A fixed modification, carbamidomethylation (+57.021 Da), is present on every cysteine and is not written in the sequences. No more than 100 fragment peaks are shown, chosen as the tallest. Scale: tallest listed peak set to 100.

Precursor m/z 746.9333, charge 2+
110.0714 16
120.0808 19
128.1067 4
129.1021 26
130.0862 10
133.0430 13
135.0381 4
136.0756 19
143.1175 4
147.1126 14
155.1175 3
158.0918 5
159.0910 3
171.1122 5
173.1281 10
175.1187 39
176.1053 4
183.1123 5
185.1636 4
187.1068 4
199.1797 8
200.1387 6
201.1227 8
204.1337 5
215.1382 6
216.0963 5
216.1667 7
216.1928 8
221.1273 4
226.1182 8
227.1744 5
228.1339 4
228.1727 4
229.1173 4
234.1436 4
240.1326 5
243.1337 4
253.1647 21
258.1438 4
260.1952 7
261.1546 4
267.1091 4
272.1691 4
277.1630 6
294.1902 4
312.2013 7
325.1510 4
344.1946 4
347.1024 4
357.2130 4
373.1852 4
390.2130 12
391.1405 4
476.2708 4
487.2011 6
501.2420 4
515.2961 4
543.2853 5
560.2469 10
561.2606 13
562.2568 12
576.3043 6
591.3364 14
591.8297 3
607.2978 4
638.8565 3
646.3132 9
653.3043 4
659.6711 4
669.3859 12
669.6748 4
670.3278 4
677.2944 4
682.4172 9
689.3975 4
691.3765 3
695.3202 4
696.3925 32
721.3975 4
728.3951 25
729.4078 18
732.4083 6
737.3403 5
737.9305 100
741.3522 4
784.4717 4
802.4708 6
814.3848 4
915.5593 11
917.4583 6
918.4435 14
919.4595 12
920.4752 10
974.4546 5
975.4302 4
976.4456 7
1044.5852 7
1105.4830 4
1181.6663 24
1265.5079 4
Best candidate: [+42.0106]-LRHEILLSQSVR
Probability: 0.85
Competing matches: none of these (0.15)
Formula: C65H113N21O19
Calculated mass: 1491.8522 Da
Intensity explained: 31%
Cleavages seen: 8 of 11
Source protein: Delta-1-pyrroline-5-carboxylate synthase (Aldh18a1, Q9Z110)
Measured neutral mass: 1491.852 Da
Matched peaks: y1 = 175.1187, y5 = 576.3043, y6 = 689.3975, y7 = 802.4708, y8 = 915.5593, y9 = 1044.5852, y10 = 1181.6663, y10^2 = 591.3364, y11^2 = 669.3859, b2 = 312.2013, b5 = 691.3765, y1-NH3 = 158.0918, y3-NH3 = 344.1946, y7-H2O = 784.4717, b2-H2O = 294.1902, a1 = 128.1067, p-H2O^2 = 737.9305, H immonium = 110.0714

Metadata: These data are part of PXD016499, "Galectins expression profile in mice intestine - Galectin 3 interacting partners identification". organism=Mus musculus. The sample: strain: C57BL/6; material: jejunum enterocytes. For digestion, trypsin was used. The data were collected using HCD fragmentation.